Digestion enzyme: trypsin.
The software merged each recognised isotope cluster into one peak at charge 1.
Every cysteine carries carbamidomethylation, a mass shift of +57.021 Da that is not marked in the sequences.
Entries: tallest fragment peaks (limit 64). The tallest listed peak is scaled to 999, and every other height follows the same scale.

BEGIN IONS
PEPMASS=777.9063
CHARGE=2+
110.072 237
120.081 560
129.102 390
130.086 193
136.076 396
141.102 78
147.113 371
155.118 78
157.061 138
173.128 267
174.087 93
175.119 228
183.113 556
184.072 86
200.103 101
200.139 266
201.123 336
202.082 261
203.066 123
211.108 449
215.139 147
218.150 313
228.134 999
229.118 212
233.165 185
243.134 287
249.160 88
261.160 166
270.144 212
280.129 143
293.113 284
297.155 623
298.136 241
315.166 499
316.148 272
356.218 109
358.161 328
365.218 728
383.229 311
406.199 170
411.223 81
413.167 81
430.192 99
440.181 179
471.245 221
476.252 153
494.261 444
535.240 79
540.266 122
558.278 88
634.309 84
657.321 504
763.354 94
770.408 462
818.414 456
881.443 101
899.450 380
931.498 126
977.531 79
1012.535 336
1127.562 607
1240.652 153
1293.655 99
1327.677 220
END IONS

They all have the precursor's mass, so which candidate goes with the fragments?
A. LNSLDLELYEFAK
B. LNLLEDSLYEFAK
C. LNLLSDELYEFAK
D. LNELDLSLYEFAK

A, i.e. LNSLDLELYEFAK.

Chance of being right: 99%
Assignments:
mz,ion
120.081,imm(F)
129.102,y1-H2O
130.086,y1-NH3
136.076,imm(Y)
147.113,y1
174.087,int NS-CO
184.072,int NS-H2O
200.139,a2
201.123,y2-NH3
202.082,int NS
211.108,b2-NH3
215.139,int LE-CO
218.150,y2
228.134,b2
229.118,int LD
243.134,int LE
293.113,int YE
297.155,b3-H2O
298.136,b3-NH3
315.166,b3
316.148,int SLD
356.218,int LEL
358.161,int DLE
365.218,y3
406.199,int ELY
411.223,b4-NH3
430.192,int NSLD
440.181,int YEF
471.245,int LDLE
476.252,y4-H2O
494.261,y4
535.240,int ELYE
657.321,y5
770.408,y6
881.443,y7-H2O
899.450,y7
1012.535,y8
1127.562,y9
1240.652,y10
1327.677,y11